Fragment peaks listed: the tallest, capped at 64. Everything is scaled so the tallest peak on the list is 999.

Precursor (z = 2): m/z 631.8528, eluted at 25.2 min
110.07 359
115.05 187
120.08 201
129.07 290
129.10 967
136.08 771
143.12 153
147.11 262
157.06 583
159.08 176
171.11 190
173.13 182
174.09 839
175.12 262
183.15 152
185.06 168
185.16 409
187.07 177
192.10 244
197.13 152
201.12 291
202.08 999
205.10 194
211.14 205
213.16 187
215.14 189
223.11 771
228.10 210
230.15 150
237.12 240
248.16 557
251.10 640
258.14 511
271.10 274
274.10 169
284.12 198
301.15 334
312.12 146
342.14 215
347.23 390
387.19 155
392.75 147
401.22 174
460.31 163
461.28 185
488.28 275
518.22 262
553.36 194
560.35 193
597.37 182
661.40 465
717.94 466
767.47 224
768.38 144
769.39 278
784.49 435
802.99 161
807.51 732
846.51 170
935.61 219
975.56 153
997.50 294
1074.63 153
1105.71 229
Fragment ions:
147.11  y1
784.49  y8
392.75  y8^2
251.10  b2
129.10  y1-H2O
201.12  y2-NH3
767.47  y8-NH3
223.11  a2
136.08  imm. Y
Top candidate: SYVEPVLVASAK
Probability correct: 40%

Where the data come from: Sample source (organism): Saccharomyces cerevisiae. Experimental condition: material: affinity-purified protein complexes from cell lysate; medium: YPD rich medium; time: grown to OD600 1.0; extract: anti-FLAG or IgG bead affinity purification, on-bead trypsin digest. Digestion was done with trypsin. Spectra from Q Exactive HF, fragmentation method HCD.